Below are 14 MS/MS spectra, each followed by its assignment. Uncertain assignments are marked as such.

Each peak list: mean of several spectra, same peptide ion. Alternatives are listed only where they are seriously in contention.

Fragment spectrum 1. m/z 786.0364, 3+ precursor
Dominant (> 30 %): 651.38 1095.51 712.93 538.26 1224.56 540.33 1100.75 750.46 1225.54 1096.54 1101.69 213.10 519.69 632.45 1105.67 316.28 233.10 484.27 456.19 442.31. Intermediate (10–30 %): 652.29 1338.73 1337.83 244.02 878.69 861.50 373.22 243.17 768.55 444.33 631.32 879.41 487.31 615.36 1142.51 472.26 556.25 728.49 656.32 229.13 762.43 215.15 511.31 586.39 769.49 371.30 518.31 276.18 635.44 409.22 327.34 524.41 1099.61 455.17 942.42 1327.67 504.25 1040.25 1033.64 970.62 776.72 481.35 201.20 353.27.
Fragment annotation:
229.13	y2-NH3
233.10	a2
243.17	b2-H2O
409.22	y3
455.17	b4-H2O
519.69	y8^2+
538.26	y4
586.39	b5
631.32	b11^2+
651.38	y5
652.29	y5 isotope
750.46	y6
861.50	y7-NH3
942.42	y16^2+
1095.51	y9
1096.54	y9 isotope
1224.56	y10
1225.54	y10 isotope
Proposed peptide: EMPDLSAFQLEGC(cam)QVLEYAR (0.99)

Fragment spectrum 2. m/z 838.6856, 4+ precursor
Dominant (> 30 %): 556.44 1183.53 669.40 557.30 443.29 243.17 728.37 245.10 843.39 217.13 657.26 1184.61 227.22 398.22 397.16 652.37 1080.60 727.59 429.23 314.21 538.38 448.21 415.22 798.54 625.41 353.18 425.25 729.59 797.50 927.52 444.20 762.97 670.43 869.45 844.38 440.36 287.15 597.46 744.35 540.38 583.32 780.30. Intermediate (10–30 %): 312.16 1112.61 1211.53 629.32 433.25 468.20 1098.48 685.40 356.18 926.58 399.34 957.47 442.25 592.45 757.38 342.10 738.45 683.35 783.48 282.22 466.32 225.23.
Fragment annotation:
227.22	b2
314.21	a3
342.10	b3
433.25	y4
443.29	b4
556.44	b5
592.45	b12^2+
629.32	y6-H2O
669.40	b6
670.43	b6 isotope
744.35	y7
783.48	y8-H2O
798.54	b7 or b16^2+
869.45	b8
926.58	b9
1112.61	b11
1183.53	b12 or b23^2+
Proposed peptide: IIDTLIEAGADALELGIPFSDPLADGPTIQNAT (0.90)

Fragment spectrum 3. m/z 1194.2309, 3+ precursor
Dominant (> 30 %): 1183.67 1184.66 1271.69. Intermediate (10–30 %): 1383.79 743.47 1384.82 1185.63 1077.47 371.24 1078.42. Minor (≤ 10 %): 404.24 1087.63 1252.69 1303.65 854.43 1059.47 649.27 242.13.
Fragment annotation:
404.24	y3
743.47	y6
1077.47	y20-H2O^2+ or y20-NH3^2+
1183.67	y11
1184.66	y11 isotope
1252.69	y12-H2O
1383.79	y13
1384.82	y13 isotope
Proposed peptide: LC(cam)SSSTQPASDIYEDEGILMISPGATNPELTQR (0.60)

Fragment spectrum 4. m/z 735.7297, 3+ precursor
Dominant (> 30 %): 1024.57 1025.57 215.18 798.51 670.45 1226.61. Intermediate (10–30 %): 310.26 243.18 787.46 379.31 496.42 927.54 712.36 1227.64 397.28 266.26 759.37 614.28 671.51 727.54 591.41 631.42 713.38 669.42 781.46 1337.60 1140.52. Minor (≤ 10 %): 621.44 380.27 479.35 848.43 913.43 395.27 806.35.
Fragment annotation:
215.18	a2
243.18	b2
266.26	y2
591.41	b11^2+
614.28	y10^2+
621.44	b6-H2O
670.45	y5
671.51	y5 isotope
759.37	b14-H2O^2+
781.46	y6-NH3
798.51	y6
927.54	y7
1024.57	y8
1025.57	y8 isotope
1226.61	y10
1227.64	y10 isotope
Proposed peptide: LEPIVSVLQSDPEQFEQL(+6)K (0.90)

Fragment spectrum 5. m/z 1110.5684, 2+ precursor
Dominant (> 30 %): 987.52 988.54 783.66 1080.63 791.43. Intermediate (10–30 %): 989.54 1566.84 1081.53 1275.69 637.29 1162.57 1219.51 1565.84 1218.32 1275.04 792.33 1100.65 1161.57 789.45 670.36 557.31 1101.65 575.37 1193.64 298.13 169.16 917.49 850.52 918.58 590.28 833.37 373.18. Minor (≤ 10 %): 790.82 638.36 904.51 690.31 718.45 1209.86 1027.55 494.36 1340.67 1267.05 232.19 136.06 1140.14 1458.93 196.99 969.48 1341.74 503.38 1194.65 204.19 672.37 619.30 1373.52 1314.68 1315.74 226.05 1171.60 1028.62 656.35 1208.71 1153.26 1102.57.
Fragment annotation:
136.06	Imm-Y
196.99	a2
232.19	y2
503.38	y5
590.28	y6
637.29	b6-H2O
718.45	y7
783.66	y14^2+
789.45	y8
917.49	y9
1027.55	b9
1028.62	b9 isotope
1080.63	y10
1081.53	y10 isotope
1193.64	y11
1194.65	y11 isotope
1275.69	a11
1340.67	y12
1341.74	y12 isotope
1565.84	y14
Proposed peptide: Q(pyro)LLETSPQFIYQAQSGLTGR (0.99)

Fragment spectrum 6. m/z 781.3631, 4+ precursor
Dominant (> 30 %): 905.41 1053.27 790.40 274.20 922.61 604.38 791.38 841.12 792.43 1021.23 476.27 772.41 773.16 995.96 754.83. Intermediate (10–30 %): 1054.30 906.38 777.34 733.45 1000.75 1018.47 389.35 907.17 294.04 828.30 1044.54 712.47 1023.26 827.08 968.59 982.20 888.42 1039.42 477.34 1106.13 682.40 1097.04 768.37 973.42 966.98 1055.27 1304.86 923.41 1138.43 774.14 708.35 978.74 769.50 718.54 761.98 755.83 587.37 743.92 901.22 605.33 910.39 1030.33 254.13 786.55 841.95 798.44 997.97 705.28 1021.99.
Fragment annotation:
254.13	b3-H2O
274.20	y2
389.35	y3
476.27	y4
604.38	y5
605.33	y5 isotope
733.45	y6
772.41	b7
790.40	y7
841.12	b15^2+
905.41	y8
906.38	y8 isotope
922.61	b16^2+
968.59	b9
995.96	b17^2+
1018.47	y9
1021.23	y17^2+
1053.27	b18^2+
1304.86	y22^2+
Proposed peptide: ATVDKPC(cam)PVNM(ox)TNHVYFNLDGEQSDVR (0.99)

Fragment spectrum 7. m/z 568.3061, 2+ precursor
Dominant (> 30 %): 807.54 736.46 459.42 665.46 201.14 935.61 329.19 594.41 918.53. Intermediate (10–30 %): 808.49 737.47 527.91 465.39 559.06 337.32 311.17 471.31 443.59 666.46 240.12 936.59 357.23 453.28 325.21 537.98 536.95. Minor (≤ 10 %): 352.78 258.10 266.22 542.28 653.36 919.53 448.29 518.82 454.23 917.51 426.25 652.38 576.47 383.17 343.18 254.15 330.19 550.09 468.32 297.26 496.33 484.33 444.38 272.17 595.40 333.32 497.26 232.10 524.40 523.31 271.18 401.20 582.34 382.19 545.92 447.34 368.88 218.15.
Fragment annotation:
201.14	b2
266.22	y2
311.17	b3-H2O
329.19	b3
333.32	y6^2+
337.32	y3
368.88	y7^2+
382.19	b4-H2O
383.17	b4-NH3
447.34	y4-H2O
448.29	y4-NH3
453.28	b5-H2O
465.39	y4
468.32	y9^2+
471.31	b5
524.40	b6-H2O
542.28	b6
576.47	y5-H2O
594.41	y5
595.40	y5 isotope
653.36	b7-H2O
665.46	y6
666.46	y6 isotope
736.46	y7
737.47	y7 isotope
807.54	y8
808.49	y8 isotope
918.53	y9-NH3
919.53	y9-NH3 isotope
935.61	y9
936.59	y9 isotope
Proposed peptide: AEQAAAEQAL(+6)K (0.99)

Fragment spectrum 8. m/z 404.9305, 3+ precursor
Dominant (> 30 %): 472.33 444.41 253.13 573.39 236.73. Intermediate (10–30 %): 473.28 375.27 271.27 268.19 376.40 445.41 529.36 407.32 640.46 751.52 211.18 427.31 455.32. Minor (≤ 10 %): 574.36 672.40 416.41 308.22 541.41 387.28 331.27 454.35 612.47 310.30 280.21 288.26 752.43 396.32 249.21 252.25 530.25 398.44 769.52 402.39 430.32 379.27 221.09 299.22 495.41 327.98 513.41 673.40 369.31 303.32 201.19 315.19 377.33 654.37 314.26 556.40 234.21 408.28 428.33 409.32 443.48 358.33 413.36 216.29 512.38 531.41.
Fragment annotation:
211.18	b2-NH3
236.73	y4^2+
271.27	b5^2+
288.26	y2
308.22	b3-NH3
375.27	y3
416.41	a4
427.31	b4-NH3
428.33	b4-NH3 isotope
444.41	b4
445.41	b4 isotope
455.32	y4-NH3
472.33	y4
473.28	y4 isotope
541.41	b5
573.39	y5
574.36	y5 isotope
640.46	b6
672.40	y6
673.40	y6 isotope
751.52	y7-H2O
769.52	y7
Proposed peptide: KVPL(+6)PVTPSLR (0.99)

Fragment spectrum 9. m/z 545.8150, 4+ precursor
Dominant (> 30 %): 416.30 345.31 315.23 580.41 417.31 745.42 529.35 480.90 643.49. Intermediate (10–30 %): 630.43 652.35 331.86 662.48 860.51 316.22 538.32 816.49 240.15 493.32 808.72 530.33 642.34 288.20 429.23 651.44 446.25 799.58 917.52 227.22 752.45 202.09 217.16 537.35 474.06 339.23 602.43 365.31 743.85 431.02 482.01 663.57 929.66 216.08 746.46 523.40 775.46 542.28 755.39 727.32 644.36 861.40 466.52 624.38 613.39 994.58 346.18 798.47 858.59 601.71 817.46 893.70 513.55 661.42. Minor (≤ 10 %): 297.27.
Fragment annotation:
227.22	b2
365.31	y3
466.52	b5
493.32	y5
580.41	y6
630.43	y12^2+
651.44	y7
743.85	y15^2+
752.45	y8
808.72	y16^2+ or b9
893.70	y18^2+
994.58	y10
Proposed peptide: LIPAAVEGGLHQIETASGAVL(+6)K (0.99)

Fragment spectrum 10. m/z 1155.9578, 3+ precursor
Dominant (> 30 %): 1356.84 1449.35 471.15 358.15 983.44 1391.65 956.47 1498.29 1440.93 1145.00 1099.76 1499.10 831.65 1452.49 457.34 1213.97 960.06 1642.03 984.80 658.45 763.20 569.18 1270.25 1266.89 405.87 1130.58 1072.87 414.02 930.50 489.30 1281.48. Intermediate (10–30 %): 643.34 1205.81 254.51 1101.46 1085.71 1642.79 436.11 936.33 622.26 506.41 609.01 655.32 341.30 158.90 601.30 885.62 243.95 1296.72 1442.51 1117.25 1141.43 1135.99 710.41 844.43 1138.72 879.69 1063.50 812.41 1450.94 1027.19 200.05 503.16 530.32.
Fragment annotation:
200.05	y2-H2O
358.15	b3
471.15	b4
530.32	y5
658.45	y6
812.41	b8
885.62	y24^3+
936.33	y17^2+
956.47	y9
1085.71	y10
1138.72	y11-H2O
1213.97	y22^2+
1266.89	b12
1270.25	y23^2+
1391.65	y26^2+
1498.29	y28^2+
1642.03	y15
Proposed peptide: DNQLVNAGDLLLTIDKTPFQIAELNAQAQLAK (0.90)

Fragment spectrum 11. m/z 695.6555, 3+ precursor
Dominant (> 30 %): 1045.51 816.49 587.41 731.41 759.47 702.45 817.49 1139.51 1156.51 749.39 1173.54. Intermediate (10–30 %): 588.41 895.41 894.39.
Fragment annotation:
587.41	y5
588.41	y5 isotope
702.45	y6
731.41	b7-H2O
749.39	b7
759.47	y7
816.49	y8
817.49	y8 isotope
894.39	b8-H2O
895.41	b8-NH3
1045.51	y10
1173.54	y11
Proposed peptide: QTSLN(deam)GFYQDNGGDADLLR (0.90)

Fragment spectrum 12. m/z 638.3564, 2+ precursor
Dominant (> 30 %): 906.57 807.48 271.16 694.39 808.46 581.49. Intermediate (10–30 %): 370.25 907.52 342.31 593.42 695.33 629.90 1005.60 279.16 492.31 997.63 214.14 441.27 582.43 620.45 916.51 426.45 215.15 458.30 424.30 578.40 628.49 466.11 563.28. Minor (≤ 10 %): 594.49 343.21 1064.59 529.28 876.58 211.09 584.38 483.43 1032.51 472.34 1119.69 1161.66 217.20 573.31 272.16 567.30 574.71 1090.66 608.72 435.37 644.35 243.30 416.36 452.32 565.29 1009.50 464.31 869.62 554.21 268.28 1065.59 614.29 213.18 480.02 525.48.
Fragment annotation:
243.30	a3
271.16	b3
279.16	y2
342.31	a4
370.25	b4
435.37	y3
441.27	a5
452.32	b5-NH3
492.31	y4
565.29	b6-NH3
582.43	b6
593.42	y5
594.49	y5 isotope
694.39	y6
695.33	y6 isotope
807.48	y7
808.46	y7 isotope
906.57	y8
907.52	y8 isotope
997.63	b10
1005.60	y9
1119.69	y10
Proposed peptide: GVNVVLTTGRPY (0.99)

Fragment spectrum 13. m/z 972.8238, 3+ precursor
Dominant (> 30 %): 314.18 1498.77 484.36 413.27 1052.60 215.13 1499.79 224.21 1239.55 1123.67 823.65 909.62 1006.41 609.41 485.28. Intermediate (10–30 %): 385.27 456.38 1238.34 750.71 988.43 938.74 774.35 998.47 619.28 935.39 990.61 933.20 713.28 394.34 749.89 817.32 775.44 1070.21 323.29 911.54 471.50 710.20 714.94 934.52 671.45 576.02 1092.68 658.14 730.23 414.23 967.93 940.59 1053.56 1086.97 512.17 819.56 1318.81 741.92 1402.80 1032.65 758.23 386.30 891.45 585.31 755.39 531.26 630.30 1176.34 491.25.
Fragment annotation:
215.13	b2
314.18	b3
385.27	a4
413.27	b4
414.23	b4 isotope
484.36	b5
585.31	y6-H2O
710.20	b14^2+
823.65	y8
933.20	b18^2+
988.43	b10
1052.60	y10
1053.56	y10 isotope
1123.67	y11
1498.77	y14
1499.79	y14 isotope
Proposed peptide: DVVVAVGSNFTTLDPYDANDTL(+6)SQAVAK (0.90)

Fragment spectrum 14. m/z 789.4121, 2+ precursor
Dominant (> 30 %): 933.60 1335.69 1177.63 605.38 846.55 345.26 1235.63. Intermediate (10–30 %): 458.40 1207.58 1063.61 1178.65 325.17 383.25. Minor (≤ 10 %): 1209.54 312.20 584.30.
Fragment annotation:
345.26	y3
383.25	b4-H2O
458.40	y4
605.38	y5
846.55	y7
933.60	y8
1177.63	y10
1178.65	y10 isotope
1335.69	y12
Proposed peptide: LETGN(deam)ESLQFIAVR (0.99)

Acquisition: Taxonomy: Escherichia coli. The technique used to fragment the peptides was HCD. Expect fragment mass errors of up to 0.5 m/z.